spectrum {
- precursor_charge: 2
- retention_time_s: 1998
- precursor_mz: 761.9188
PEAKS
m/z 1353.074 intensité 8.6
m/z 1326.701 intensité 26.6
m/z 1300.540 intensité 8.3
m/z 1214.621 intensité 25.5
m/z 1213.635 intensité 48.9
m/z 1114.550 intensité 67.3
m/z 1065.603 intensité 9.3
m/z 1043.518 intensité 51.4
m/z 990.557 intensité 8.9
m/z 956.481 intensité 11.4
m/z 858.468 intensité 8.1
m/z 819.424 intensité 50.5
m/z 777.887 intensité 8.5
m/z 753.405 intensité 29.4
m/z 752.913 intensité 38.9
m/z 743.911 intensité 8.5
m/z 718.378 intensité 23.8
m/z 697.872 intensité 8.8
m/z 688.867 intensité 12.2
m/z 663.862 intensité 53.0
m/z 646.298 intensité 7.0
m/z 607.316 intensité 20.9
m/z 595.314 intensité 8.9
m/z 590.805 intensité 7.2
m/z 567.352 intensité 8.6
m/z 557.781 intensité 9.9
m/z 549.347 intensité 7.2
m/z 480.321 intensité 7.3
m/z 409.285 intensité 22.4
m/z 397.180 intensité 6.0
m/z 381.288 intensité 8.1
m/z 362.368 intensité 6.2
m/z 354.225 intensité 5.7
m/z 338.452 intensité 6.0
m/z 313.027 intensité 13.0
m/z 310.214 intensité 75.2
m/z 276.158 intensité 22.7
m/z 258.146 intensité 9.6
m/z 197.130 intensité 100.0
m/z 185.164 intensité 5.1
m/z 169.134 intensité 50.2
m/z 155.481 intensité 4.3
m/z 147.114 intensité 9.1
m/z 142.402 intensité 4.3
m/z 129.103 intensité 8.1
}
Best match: PVIVASHTANKEEK
Match probability: 0.99
Bond coverage: 9 of 13
Observed mass: 1521.823 Da
Fragment assignments: 129.103 is y(1)-H2O | 147.114 is y(1) | 169.134 is a(2) | 197.130 is b(2) | 258.146 is y(2)-H2O | 276.158 is y(2) | 310.214 is b(3) | 381.288 is a(4) | 409.285 is b(4) | 480.321 is b(5) | 549.347 is b(6)-H2O | 557.781 is y(10)++ | 567.352 is b(6) | 607.316 is y(11)++ | 663.862 is y(12)++ | 688.867 is b(13)++ | 718.378 is y(6) | 752.913 is precursor-H2O++ | 753.405 is precursor-NH3++ | 819.424 is y(7) | 956.481 is y(8) | 1043.518 is y(9) | 1114.550 is y(10) | 1213.635 is y(11) | 1326.701 is y(12)

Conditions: The sample is from Homo sapiens. Ions fragmented via HCD.